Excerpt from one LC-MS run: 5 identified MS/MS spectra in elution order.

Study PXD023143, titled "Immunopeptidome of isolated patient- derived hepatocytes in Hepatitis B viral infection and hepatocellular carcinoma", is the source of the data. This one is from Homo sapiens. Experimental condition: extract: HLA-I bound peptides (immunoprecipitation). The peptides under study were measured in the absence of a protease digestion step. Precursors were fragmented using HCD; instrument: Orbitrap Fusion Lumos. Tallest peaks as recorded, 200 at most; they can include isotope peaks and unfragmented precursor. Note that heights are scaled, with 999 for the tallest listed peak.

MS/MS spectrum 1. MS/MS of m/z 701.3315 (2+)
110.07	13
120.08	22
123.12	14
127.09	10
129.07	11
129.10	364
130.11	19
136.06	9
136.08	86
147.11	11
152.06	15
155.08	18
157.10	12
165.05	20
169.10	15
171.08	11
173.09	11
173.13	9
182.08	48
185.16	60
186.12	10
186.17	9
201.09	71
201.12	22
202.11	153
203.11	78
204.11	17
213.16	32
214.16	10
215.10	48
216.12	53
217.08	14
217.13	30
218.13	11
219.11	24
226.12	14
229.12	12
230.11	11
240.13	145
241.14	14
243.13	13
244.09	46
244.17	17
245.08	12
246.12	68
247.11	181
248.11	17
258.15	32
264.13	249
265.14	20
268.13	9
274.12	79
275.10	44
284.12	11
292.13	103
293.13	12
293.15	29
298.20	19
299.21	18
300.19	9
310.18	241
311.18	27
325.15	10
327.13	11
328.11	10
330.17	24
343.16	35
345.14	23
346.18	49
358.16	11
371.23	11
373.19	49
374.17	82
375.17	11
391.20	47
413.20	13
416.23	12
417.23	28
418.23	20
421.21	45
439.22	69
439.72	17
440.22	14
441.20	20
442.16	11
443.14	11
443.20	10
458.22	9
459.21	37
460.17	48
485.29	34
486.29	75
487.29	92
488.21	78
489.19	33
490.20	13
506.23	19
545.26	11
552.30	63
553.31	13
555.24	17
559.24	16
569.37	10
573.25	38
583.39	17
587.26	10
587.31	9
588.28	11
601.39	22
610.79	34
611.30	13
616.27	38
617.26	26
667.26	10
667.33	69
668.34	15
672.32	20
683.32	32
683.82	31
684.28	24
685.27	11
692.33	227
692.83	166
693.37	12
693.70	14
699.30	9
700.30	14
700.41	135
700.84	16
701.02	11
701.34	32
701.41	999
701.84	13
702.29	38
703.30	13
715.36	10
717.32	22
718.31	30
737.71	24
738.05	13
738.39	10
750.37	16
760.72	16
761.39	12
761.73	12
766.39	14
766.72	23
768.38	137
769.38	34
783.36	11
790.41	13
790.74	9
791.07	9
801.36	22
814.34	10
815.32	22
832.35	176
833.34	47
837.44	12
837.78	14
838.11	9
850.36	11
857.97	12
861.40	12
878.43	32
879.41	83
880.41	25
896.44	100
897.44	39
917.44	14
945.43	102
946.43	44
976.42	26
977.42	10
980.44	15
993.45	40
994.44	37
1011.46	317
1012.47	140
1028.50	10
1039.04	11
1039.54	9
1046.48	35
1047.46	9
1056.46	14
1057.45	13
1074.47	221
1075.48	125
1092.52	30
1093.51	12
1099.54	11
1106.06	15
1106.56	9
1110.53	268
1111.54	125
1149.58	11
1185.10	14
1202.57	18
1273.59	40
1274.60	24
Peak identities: y1 +Y at 182.08, y2 +K at 310.18, y3 +E at 439.22, y4 +L at 552.30, y5 +D at 667.33, y6 +T at 768.38, y7 +Q at 896.44, y8 +D at 1011.46, y9 +V at 1110.53, y10 +Y at 1273.59, b2 +QY at 292.13, b3 +V at 391.20, b4 +D at 506.23, b7 +QTD at 850.36, b10++ +LEK at 610.79, y2-NH3 at 293.15, y3-H2O at 421.21, y6-H2O at 750.37, y7-H2O at 878.43, y7-NH3 at 879.41, y8-H2O at 993.45, y8-NH3 at 994.44, y9-H2O at 1092.52, b2-H2O at 274.12, b2-NH3 at 275.10, b3-H2O at 373.19, b3-NH3 at 374.17, b4-H2O at 488.21, b4-NH3 at 489.19, b5-H2O at 616.27, b5-NH3 at 617.26, b6-H2O at 717.32, b6-NH3 at 718.31, b7-H2O at 832.35, b8-H2O at 945.43, b9-H2O at 1074.47, b10-H2O at 1202.57, a2 at 264.13, precursor-H2O++ at 692.33, internal-DL-CO at 201.12, internal-VD at 215.10, internal-TD at 217.08, internal-DL at 229.12, internal-QT at 230.11, internal-EK-H2O at 240.13, internal-LE at 243.13, internal-DQ at 244.09, internal-EK at 258.15, internal-DQT-H2O at 327.13, internal-TDL at 330.17, internal-VDQ at 343.16, internal-DQT at 345.14, internal-DLE at 358.16, internal-LEK at 371.23, internal-QTDL at 458.22, internal-TDLE at 459.21, internal-DQTD at 460.17, imm(Y) at 136.08, internal-EK-H2O isotope at 241.14, a2 isotope at 265.14, b2 isotope at 293.13, y2 isotope at 311.18, b3-NH3 isotope at 375.17, y3 isotope at 440.22, b4-NH3 isotope at 490.20, y4 isotope at 553.31, b10++ isotope at 611.30, y5 isotope at 668.34, precursor-H2O++ isotope at 692.83, y6 isotope at 769.38, b7-H2O isotope at 833.34, y7-NH3 isotope at 880.41, y7 isotope at 897.44, b8-H2O isotope at 946.43, y8 isotope at 1012.47, b9-H2O isotope at 1075.48, y9 isotope at 1111.54, y10 isotope at 1274.60
Rank 1: QYVDQTDLEKY
Probability correct: 99%
Bond coverage: 10 of 10
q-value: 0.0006
Stretches of unproven order: none

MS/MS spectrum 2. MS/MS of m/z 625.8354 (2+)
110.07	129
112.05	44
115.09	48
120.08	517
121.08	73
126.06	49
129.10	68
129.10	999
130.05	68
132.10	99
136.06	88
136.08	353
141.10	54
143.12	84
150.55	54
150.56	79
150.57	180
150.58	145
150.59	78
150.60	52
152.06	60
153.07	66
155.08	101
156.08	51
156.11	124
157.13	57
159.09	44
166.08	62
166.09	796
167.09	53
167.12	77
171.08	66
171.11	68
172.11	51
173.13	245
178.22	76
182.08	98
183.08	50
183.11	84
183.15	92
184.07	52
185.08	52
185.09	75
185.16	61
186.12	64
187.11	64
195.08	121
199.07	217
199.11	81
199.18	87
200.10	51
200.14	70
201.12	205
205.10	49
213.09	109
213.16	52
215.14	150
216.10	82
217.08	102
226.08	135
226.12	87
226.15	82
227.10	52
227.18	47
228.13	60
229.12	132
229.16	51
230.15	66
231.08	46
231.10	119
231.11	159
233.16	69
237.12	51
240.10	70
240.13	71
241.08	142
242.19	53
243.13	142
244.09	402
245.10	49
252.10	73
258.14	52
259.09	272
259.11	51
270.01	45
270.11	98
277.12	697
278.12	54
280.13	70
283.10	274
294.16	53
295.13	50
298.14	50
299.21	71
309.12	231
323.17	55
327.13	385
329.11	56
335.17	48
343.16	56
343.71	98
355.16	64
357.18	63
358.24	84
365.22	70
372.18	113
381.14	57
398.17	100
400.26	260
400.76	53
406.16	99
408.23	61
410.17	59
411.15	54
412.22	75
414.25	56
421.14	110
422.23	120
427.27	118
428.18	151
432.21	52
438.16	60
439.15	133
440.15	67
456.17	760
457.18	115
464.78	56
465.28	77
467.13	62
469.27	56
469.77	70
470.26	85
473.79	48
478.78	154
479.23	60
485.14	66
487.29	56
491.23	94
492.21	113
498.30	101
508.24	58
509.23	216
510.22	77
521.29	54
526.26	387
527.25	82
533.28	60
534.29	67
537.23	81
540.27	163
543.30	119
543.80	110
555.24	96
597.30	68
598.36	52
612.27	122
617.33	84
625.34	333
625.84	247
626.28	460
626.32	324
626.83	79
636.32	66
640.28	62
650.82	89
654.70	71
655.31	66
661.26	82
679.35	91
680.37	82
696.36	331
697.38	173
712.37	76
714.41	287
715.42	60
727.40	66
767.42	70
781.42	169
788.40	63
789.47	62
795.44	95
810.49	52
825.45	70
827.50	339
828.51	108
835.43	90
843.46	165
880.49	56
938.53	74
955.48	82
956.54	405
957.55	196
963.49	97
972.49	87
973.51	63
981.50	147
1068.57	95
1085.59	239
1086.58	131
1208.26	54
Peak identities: y1 +F at 166.09, y2 +E at 295.13, b2 +KT at 230.15, b3 +K at 358.24, b4 +E at 487.29, b6 +NI at 714.41, b7 +L at 827.50, b7++ at 414.25, b8 +E at 956.54, b8++ at 478.78, b9 +E at 1085.59, b9++ at 543.30, y2-H2O at 277.12, y3-H2O at 406.16, b4-H2O at 469.27, b4-NH3 at 470.26, b8-H2O at 938.53, b8-H2O++ at 469.77, b9-NH3 at 1068.57, b9-H2O++ at 534.29, precursor-NH3++ at 617.33, precursor++ at 625.84, internal-ENI at 357.18, internal-LEE at 372.18, imm(F) at 120.08, imm(F) isotope at 121.08, y1 isotope at 167.09, y2-H2O isotope at 278.12, b9++ isotope at 543.80, b6 isotope at 715.42, b7 isotope at 828.51, b8 isotope at 957.55
Rank 1: KTKENILEEF
Probability correct: 99%
Bond coverage: 7 of 9
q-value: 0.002
Stretches of unproven order: K1-T2, N5-I6

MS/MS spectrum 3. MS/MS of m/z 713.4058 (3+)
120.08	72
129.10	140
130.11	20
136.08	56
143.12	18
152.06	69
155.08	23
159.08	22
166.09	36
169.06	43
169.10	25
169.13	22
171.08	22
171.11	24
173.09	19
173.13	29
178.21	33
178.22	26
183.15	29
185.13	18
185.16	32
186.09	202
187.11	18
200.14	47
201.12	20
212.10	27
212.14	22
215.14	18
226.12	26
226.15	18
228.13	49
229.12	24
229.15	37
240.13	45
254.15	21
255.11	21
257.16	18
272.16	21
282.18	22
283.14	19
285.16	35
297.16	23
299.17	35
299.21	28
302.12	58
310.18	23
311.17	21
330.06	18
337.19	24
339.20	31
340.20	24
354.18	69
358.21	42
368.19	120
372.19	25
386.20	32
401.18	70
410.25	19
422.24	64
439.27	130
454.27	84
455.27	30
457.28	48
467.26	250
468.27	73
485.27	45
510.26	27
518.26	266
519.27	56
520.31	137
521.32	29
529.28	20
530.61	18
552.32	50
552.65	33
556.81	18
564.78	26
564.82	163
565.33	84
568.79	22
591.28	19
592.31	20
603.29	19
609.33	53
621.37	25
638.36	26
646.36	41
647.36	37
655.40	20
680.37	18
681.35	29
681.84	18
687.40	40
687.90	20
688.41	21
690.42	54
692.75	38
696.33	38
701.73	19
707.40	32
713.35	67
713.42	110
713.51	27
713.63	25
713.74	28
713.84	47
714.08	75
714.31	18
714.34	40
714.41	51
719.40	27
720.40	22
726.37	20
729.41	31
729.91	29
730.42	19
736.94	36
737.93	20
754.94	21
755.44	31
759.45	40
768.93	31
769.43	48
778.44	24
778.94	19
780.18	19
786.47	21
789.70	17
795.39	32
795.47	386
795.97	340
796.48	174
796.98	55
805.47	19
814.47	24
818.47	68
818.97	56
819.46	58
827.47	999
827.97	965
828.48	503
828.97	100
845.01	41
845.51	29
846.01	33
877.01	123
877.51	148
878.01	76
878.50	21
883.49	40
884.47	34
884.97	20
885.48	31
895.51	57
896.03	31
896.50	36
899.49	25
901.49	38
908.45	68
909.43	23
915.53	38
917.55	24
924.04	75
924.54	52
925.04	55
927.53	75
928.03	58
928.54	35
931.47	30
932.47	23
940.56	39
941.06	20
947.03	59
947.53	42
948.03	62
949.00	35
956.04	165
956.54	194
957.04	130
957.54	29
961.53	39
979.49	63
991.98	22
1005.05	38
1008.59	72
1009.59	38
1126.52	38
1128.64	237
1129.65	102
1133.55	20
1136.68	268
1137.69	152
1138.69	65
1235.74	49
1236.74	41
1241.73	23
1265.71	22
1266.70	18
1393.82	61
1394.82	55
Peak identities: y5 at 518.26, y6 +K at 646.36, y7 +L at 759.45, y9 +GV at 915.53, y14++ at 729.41, y16++ +PV at 827.47, y17++ +V at 877.01, y18++ +T at 927.53, y19++ +G at 956.04, b3 +GGI at 228.13, b4 +G at 285.16, b5 +T at 386.20, b6 +V at 485.27, b20++ at 961.53, y5-CH4SO at 454.27, y14-CH4SO at 1393.82, y16-CH4SO++ at 795.47, y16-H2O++ at 818.47, y17-CH4SO++ at 845.01, y19-CH4SO++ at 924.04, y19-H2O++ at 947.03, b5-H2O at 368.19, b6-H2O at 467.26, a3 at 200.14, a4 at 257.16, a5 at 358.21, a6 at 457.28, precursor-H2O+++ at 707.40, internal-PVG at 254.15, internal-IGT at 272.16, internal-PGM[Oxidation] at 302.12, internal-PGM[Oxidation]V at 401.18, internal-PVGRVE at 638.36, y5-CH4SO isotope at 455.27, b6-H2O isotope at 468.27, y5 isotope at 519.27, y14++ isotope at 729.91, y14++ 2nd isotope at 730.42, y16-CH4SO++ isotope at 795.97, y16-CH4SO++ 2nd isotope at 796.48, y16-CH4SO++ 3rd isotope at 796.98, y16++ isotope at 827.97, y16++ 2nd isotope at 828.48, y16++ 3rd isotope at 828.97, y17-CH4SO++ isotope at 845.51, y17-CH4SO++ 2nd isotope at 846.01, y17++ isotope at 877.51, y17++ 2nd isotope at 878.01, y17++ 3rd isotope at 878.50, y18++ isotope at 928.03, y18++ 2nd isotope at 928.54, y19-H2O++ isotope at 947.53, y19-H2O++ 2nd isotope at 948.03, y19++ isotope at 956.54, y19++ 2nd isotope at 957.04, y19++ 3rd isotope at 957.54, y14-CH4SO isotope at 1394.82
Rank 1: GGIGTVPVGRVETGVLKPGM[Oxidation]VV
Probability correct: 90%
Bond coverage: 10 of 21
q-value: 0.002
Stretches of unproven order: G1-I3, P7-V8, G9-T13, G14-V15, P18-M20

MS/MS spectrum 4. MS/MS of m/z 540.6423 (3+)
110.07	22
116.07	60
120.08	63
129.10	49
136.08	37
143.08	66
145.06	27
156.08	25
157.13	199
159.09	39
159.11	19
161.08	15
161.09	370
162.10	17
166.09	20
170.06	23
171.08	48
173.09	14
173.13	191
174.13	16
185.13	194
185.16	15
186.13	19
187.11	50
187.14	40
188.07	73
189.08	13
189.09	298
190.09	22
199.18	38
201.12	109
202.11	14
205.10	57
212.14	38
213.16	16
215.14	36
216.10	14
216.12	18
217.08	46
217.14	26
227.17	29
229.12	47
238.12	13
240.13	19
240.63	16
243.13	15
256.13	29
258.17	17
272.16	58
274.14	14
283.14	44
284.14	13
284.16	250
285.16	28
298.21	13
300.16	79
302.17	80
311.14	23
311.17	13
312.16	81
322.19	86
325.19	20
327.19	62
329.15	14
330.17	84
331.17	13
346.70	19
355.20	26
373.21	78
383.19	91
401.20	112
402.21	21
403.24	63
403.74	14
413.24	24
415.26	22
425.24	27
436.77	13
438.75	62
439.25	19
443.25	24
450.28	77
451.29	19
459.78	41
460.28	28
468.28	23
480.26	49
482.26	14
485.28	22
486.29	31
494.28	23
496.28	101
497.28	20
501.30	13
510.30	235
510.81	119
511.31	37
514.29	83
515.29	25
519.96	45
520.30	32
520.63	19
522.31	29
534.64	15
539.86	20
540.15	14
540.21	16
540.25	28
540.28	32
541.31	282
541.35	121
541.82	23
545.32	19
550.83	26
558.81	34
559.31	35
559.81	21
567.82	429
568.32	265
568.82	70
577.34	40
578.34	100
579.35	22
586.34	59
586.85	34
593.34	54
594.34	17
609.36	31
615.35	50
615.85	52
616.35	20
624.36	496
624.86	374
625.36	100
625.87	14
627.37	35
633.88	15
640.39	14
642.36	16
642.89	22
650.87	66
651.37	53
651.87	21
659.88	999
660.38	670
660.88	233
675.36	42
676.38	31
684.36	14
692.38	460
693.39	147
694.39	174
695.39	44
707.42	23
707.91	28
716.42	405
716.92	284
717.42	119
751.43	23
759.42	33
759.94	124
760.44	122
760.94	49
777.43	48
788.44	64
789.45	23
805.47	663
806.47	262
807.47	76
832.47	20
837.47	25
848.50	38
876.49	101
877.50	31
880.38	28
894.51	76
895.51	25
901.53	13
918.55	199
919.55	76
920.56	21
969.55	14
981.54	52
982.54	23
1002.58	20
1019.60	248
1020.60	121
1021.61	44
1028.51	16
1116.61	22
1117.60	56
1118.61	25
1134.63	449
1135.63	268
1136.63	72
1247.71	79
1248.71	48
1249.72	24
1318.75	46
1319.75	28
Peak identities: y1 +F at 166.09, y2 +R at 322.19, y3 +K at 450.28, y4 +Q at 578.34, y5 +N at 692.38, y5++ at 346.70, y6 +I at 805.47, y6++ at 403.24, y7 +I at 918.55, y7++ at 459.78, y8 +T at 1019.60, y8++ at 510.30, y9 +D at 1134.63, y9++ at 567.82, y10 +I at 1247.71, y10++ at 624.36, y11 +A at 1318.75, y11++ at 659.88, y12++ +I at 716.42, y13++ +S at 759.94, b2 +TS at 189.09, b3 +I at 302.17, b4 +A at 373.21, b5 +I at 486.29, y5-NH3 at 675.36, y6-NH3 at 788.44, y7-NH3 at 901.53, y8-NH3 at 1002.58, y8-H2O++ at 501.30, y9-H2O at 1116.61, y9-NH3 at 1117.60, y9-H2O++ at 558.81, y9-NH3++ at 559.31, y10-H2O++ at 615.35, y11-H2O++ at 650.87, y12-H2O++ at 707.42, y12-NH3++ at 707.91, b2-H2O at 171.08, b3-H2O at 284.16, b4-H2O at 355.20, b5-H2O at 468.28, b7-H2O at 684.36, a2 at 161.09, precursor-H2O+++ at 534.64, internal-IA-CO at 157.13, internal-SI-CO at 173.13, internal-IA at 185.13, internal-TI-CO at 187.14, internal-II-CO at 199.18, internal-SI at 201.12, internal-TI at 215.14, internal-DT at 217.08, internal-II at 227.17, internal-ID at 229.12, internal-SIA at 272.16, internal-IAI at 298.21, internal-AID at 300.16, internal-IDT-H2O at 312.16, internal-IDT at 330.17, internal-AIDT at 401.20, internal-IAID at 413.24, internal-IDTI at 443.25, imm(F) at 120.08, a2 isotope at 162.10, internal-SI-CO isotope at 174.13, internal-IA isotope at 186.13, b2 isotope at 190.09, b3-H2O isotope at 285.16, internal-IDT isotope at 331.17, internal-AIDT isotope at 402.21, y6++ isotope at 403.74, y3 isotope at 451.29, y7++ isotope at 460.28, y8++ isotope at 510.81, y8++ 2nd isotope at 511.31, y9-NH3++ isotope at 559.81, y9++ isotope at 568.32, y9++ 2nd isotope at 568.82, y4 isotope at 579.35, y10-H2O++ isotope at 615.85, y10-H2O++ 2nd isotope at 616.35, y10++ isotope at 624.86, y10++ 2nd isotope at 625.36, y10++ 3rd isotope at 625.87, y11-H2O++ isotope at 651.37, y11-H2O++ 2nd isotope at 651.87, y11++ isotope at 660.38, y11++ 2nd isotope at 660.88, y5 isotope at 693.39, y12++ isotope at 716.92, y12++ 2nd isotope at 717.42, y13++ isotope at 760.44, y13++ 2nd isotope at 760.94, y6-NH3 isotope at 789.45, y6 isotope at 806.47, y6 2nd isotope at 807.47, y7 isotope at 919.55, y7 2nd isotope at 920.56, y8 isotope at 1020.60, y8 2nd isotope at 1021.61, y9-NH3 isotope at 1118.61, y9 isotope at 1135.63, y9 2nd isotope at 1136.63, y10 isotope at 1248.71, y10 2nd isotope at 1249.72, y11 isotope at 1319.75
Rank 1: TSIAIDTIINQKRF
Probability correct: 99%
Bond coverage: 13 of 13
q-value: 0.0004
Stretches of unproven order: none

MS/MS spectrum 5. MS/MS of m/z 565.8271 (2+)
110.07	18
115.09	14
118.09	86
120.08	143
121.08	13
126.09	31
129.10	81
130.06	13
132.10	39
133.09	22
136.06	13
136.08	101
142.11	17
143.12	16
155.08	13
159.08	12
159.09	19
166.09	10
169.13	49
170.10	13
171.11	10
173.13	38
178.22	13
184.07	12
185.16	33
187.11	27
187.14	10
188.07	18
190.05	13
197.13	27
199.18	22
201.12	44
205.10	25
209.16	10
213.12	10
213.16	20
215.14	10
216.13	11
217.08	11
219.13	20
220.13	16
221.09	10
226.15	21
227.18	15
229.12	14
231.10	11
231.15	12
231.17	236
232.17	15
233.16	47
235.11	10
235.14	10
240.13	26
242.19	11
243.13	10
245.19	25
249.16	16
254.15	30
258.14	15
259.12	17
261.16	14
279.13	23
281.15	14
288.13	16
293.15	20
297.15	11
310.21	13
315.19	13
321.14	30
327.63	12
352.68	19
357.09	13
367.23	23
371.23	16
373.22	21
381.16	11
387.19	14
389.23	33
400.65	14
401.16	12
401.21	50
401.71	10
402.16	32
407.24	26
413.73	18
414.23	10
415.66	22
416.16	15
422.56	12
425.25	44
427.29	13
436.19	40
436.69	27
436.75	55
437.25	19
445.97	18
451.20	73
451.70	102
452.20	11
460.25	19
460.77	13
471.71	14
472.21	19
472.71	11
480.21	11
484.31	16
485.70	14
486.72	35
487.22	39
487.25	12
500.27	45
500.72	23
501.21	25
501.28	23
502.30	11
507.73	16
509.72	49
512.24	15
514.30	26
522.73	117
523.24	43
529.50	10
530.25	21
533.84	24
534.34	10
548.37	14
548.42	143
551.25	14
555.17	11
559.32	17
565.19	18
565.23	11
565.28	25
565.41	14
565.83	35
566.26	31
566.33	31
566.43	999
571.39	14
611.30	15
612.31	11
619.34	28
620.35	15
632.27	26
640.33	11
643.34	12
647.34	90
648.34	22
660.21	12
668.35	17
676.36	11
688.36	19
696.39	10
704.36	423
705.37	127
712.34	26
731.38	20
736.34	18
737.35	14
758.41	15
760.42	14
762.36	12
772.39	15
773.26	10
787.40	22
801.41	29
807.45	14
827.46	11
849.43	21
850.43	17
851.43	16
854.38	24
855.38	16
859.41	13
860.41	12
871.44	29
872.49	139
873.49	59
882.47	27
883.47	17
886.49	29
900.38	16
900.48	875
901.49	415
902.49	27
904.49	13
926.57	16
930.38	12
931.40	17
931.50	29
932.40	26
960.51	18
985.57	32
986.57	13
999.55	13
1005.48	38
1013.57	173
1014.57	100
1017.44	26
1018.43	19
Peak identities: y1 +V at 118.09, y2 +L at 231.17, y4 +PV at 427.29, y5 +G at 484.31, b2 +KE at 258.14, b3 +E at 387.19, b4 +I at 500.27, b5 +F at 647.34, b6 +G at 704.36, b6++ at 352.68, b7 +P at 801.41, b7++ at 401.21, b8 +V at 900.48, b9 +L at 1013.57, y2-H2O at 213.16, b2-H2O at 240.13, b8-H2O at 882.47, a5 at 619.34, a8 at 872.49, a9 at 985.57, internal-GP at 155.08, internal-PV-CO at 169.13, internal-PV at 197.13, internal-FG at 205.10, internal-EI-CO at 215.14, internal-IF-CO at 233.16, internal-EI at 243.13, internal-GPV at 254.15, internal-IF at 261.16, internal-PVL at 310.21, internal-GPVL at 367.23, imm(F) at 120.08, imm(F) isotope at 121.08, y2 isotope at 232.17, b7++ isotope at 401.71, a5 isotope at 620.35, b5 isotope at 648.34, b6 isotope at 705.37, a8 isotope at 873.49, b8-H2O isotope at 883.47, b8 isotope at 901.49, b8 2nd isotope at 902.49, a9 isotope at 986.57, b9 isotope at 1014.57
Rank 1: KEEIFGPVLV
Probability correct: 99%
Bond coverage: 8 of 9
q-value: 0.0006
Stretches of unproven order: K1-E2